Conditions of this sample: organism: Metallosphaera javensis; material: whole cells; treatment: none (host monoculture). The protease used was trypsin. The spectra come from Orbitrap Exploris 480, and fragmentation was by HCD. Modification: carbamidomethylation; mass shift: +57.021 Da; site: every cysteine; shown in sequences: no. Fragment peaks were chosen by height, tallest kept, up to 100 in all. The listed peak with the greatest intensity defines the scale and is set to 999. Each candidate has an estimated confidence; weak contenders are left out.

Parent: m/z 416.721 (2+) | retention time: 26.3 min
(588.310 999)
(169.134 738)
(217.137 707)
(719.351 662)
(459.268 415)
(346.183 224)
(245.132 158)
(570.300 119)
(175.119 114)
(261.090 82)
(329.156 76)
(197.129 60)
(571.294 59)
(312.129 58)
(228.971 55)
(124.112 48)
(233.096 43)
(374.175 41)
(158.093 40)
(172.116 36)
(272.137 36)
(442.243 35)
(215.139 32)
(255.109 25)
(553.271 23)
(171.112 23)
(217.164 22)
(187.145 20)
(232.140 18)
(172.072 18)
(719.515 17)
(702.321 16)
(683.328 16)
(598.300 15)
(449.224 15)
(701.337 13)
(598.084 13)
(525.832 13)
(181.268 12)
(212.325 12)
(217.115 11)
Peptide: IMEIGNR
Probability correct: 99%
Competing matches: none
Chemical formula: C34H61N11O11S | Calculated mass: 831.4273 Da | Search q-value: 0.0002
Ions assigned: y1-NH3 = 158.093, int IG = 171.112, int GN = 172.072, y1 = 175.119, a2 = 217.137, int ME-CO = 233.096, b2 = 245.132, int ME = 261.090, y2-NH3 = 272.137, y3-NH3 = 329.156, y3 = 346.183, b3 = 374.175, y4-NH3 = 442.243, y4 = 459.268, y5-H2O = 570.300, y5 = 588.310, y6-H2O = 701.337, y6-NH3 = 702.321, y6 = 719.351